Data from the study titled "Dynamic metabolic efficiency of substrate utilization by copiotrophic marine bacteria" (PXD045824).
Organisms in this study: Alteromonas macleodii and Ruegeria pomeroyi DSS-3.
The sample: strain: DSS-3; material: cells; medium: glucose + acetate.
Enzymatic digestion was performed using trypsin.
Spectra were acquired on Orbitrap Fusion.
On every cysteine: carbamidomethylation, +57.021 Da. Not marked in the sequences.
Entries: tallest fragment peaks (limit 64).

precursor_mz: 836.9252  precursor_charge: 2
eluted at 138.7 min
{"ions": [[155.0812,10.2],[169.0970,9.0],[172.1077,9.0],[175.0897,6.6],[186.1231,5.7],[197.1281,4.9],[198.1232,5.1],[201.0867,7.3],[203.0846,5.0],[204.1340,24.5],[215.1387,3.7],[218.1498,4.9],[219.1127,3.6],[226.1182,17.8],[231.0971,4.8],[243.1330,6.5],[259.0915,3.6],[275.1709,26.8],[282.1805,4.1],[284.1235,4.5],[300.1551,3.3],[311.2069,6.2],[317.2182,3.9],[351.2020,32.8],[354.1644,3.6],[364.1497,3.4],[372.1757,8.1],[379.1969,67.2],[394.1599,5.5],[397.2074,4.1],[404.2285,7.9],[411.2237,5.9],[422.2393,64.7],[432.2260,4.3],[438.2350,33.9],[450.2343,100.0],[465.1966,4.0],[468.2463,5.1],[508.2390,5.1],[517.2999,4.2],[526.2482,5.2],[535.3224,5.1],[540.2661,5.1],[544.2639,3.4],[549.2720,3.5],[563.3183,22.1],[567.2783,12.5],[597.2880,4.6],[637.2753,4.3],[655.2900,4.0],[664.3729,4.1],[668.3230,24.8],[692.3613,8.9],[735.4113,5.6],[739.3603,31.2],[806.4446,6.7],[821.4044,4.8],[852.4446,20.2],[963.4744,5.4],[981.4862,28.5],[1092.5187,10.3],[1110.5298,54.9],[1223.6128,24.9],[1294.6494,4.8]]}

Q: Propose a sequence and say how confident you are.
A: [Gln->pyro-Glu]-QIGPALEELATEYAGK
Estimated confidence: confident, 99%

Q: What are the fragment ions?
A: 155.0812 is internal GP, 169.0970 is internal PA, 186.1231 is y2-H2O, 197.1281 is a2, 204.1340 is y2, 215.1387 is internal LE-CO, 226.1182 is internal GPA, 231.0971 is internal TE, 243.1330 is internal LE, 259.0915 is internal EE, 275.1709 is y3, 282.1805 is internal PAL, 351.2020 is a4, 354.1644 is internal LEE-H2O, 364.1497 is internal EYA, 372.1757 is internal LEE, 379.1969 is b4, 394.1599 is internal TEY, 411.2237 is internal PALE, 422.2393 is a5, 432.2260 is b5-H2O, 438.2350 is y4, 450.2343 is b5, 465.1966 is internal ATEY, 535.3224 is a6, 540.2661 is internal PALEE, 563.3183 is b6, 567.2783 is y5, 668.3230 is y6, 692.3613 is b7, 739.3603 is y7, 821.4044 is b8, 852.4446 is y8, 963.4744 is y9-H2O, 981.4862 is y9, 1092.5187 is y10-H2O, 1110.5298 is y10, 1223.6128 is y11, 1294.6494 is y12